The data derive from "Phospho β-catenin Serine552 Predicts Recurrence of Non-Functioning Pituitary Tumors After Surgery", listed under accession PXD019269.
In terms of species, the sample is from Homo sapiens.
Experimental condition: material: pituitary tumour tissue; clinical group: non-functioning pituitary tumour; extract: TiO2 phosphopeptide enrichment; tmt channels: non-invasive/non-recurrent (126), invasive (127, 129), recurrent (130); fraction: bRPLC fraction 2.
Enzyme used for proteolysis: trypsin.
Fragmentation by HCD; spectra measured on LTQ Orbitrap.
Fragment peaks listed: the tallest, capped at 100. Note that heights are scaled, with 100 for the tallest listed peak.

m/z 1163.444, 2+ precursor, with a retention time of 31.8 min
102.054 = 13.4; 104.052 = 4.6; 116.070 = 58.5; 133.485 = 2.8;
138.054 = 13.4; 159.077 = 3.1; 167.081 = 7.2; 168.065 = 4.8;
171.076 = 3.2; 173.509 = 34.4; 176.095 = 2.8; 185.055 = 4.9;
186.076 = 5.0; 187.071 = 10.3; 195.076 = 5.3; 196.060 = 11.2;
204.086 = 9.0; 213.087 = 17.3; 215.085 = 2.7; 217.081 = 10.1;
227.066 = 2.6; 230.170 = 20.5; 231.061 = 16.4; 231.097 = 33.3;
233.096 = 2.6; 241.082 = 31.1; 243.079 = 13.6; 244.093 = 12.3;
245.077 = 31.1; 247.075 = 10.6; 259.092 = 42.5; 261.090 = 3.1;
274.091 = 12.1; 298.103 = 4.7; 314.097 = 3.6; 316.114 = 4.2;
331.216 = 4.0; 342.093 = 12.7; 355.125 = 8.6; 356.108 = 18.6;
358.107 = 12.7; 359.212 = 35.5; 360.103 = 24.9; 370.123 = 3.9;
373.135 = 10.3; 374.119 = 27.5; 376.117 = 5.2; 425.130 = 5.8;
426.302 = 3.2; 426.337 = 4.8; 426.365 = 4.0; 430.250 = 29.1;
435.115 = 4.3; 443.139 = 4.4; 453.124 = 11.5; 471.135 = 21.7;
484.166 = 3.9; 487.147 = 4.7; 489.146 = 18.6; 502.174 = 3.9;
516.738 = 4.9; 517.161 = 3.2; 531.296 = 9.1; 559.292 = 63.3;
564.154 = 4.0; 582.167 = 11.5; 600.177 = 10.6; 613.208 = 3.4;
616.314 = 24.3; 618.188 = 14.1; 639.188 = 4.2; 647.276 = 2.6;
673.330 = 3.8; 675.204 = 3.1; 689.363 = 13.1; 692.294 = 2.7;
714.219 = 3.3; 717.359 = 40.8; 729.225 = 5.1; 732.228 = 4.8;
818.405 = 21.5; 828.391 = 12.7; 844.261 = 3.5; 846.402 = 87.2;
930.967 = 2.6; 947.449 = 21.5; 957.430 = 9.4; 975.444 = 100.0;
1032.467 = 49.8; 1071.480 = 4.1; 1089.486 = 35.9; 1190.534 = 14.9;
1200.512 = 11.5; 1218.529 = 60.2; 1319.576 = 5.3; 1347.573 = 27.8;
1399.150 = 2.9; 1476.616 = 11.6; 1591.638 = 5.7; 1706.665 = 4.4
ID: (tmt)-EAEGTEEGGEEEDDEEMDP
How sure: very strong, 99%
Elemental formula: C88[13C]4H137N20[15N]O47S | Bond coverage: 16 of 18 | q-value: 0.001 | Protein: Neurosecretory protein VGF (VGF, O15240) | Position in protein: 431-449 | Organism: Homo sapiens | Observed mass: 2324.873 Da
Identified fragments: 116.070 is y1, 231.097 is y2, 359.212 is b1, 430.250 is b2, 559.292 is b3, 616.314 is b4, 717.359 is b5, 846.402 is b6, 975.444 is b7, 1032.467 is b8, 1089.486 is b9, 1218.529 is b10, 1347.573 is b11, 1476.616 is b12, 1591.638 is b13, 1706.665 is b14, 213.087 is y2-H2O, 828.391 is b6-H2O, 957.430 is b7-H2O, 1071.480 is b9-H2O, 1200.512 is b10-H2O, 331.216 is a1, 531.296 is a3, 689.363 is a5, 818.405 is a6, 947.449 is a7, 1190.534 is a10, 1319.576 is a11, 159.077 is GT internal, 187.071 is EG internal, 217.081 is ED-CO internal, 227.066 is ED-H2O internal, 231.061 is DD internal, 233.096 is EM-CO internal, 241.082 is EE-H2O internal, 243.079 is EM-H2O internal, 244.093 is EGG internal, 245.077 is ED internal, 247.075 is MD internal, 259.092 is EE internal, 261.090 is EM internal, 298.103 is EEG-H2O internal, 316.114 is EEG internal, 342.093 is EDD-H2O internal, 356.108 is EED-H2O internal, 358.107 is EMD-H2O internal, 360.103 is EDD internal, 373.135 is EEGG internal, 374.119 is EED internal, 376.117 is EMD internal, 489.146 is EEDD internal, 102.054 is E immonium, 104.052 is M immonium, 230.170 is whole tag